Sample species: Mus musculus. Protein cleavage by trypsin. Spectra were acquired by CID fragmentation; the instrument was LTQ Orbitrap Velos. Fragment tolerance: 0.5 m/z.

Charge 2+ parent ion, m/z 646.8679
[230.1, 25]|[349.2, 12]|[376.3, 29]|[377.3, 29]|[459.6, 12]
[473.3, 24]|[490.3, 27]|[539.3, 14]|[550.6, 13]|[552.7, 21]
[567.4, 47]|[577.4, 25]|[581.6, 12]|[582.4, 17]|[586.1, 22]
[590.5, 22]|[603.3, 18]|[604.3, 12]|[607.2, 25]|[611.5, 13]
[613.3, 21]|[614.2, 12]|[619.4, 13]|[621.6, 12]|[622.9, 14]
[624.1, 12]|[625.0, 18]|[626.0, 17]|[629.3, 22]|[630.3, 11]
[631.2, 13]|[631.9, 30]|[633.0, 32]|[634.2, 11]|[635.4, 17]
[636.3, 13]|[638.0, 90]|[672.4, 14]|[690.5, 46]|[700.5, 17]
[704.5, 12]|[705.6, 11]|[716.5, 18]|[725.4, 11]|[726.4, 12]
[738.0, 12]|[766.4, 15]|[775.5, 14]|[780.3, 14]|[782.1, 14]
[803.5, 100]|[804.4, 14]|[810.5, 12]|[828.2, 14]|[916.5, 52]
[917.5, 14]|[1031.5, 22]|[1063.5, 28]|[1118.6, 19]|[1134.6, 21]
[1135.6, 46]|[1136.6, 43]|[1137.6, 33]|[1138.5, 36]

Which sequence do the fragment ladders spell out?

The precursor has m/z 646.8679 and charge 2+, which gives a neutral mass of 1291.721 Da.

y ions read from the C-terminal end; the starting point is water plus a proton (19.018):
y? 603.3: +584.3 = a stretch that the mass alone does not identify
y? 716.5: +113.2 = L/I
y? 803.5: +87.0 = S
y? 916.5: +113.0 = L/I
Taking the last y ion from MH+ leaves 376.2 = F with the terminal +229.16

From a start of one proton (1.007), the b ions read from the N-terminal end:
b1 377.3: +376.3 = F with the terminal +229.16
b3 577.4: +200.1 = maybe A + E, or L/I + S, or T + V; order not shown
b4 690.5: +113.1 = L/I
b6 1031.5: +341.0 = maybe C(+125.05) + L/I; order not shown
b7 1118.6: +87.1 = S
Taking water and the last b ion from MH+ leaves 156.1 = R

So far the sequence reads [TMT6plex]-FLSL{341.0}SR, with masses in place of the unread parts. L stands for leucine or isoleucine, which have the same mass.

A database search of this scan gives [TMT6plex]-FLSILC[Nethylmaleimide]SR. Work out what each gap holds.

LC[Nethylmaleimide] weighs 341.141, for the gap of 341.0.
Its calculated mass is 1291.716 Da, and the precursor gives 1291.721.

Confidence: 99%
Peaks accounted for: 603.3 is y(4); 716.5 is y(5); 803.5 is y(6); 916.5 is y(7); 377.3 is b(1); 577.4 is b(3); 690.5 is b(4); 1031.5 is b(6); 1118.6 is b(7); 473.3 is y(3)-NH3; 349.2 is a(1); 490.3 is y(3) or b(2); 638.0 is precursor-H2O++; 804.4 is y(6) 13C; 917.5 is y(7) 13C